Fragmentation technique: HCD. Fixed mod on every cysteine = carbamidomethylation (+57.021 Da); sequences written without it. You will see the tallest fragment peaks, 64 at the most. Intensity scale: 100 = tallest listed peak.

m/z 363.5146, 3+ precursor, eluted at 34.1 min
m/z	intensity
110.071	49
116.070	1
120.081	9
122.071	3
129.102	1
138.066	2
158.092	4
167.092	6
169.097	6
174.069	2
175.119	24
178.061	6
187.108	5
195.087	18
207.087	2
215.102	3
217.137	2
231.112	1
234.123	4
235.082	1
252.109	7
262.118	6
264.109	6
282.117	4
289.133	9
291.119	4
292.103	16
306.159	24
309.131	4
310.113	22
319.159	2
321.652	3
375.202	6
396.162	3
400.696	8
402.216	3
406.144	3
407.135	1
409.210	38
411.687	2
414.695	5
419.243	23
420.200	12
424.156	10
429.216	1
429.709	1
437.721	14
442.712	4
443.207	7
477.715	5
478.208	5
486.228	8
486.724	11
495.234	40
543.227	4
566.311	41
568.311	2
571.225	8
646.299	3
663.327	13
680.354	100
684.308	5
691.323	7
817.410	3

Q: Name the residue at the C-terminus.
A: R (arginine).

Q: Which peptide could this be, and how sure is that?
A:
#1 VDGHNFIMR | 0.99

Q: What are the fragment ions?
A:
y1	175.12
y2	306.16
y3	419.24
y4	566.31
y5	680.35
y6	817.41
y6(2+)	409.21
y7(2+)	437.72
y8(2+)	495.23
b2	215.10
b5(2+)	262.12
y1-NH3	158.09
y2-NH3	289.13
y3-NH3	402.22
y5-NH3	663.33
y6-NH3(2+)	400.70
y8-H2O(2+)	486.23
y8-NH3(2+)	486.72
a2	187.11
internal GH-CO	167.09
internal GH	195.09
internal HN	252.11
internal GHN	309.13
internal DGH	310.11
internal NFI	375.20
internal DGHN	424.16
imm(H)	110.07
imm(F)	120.08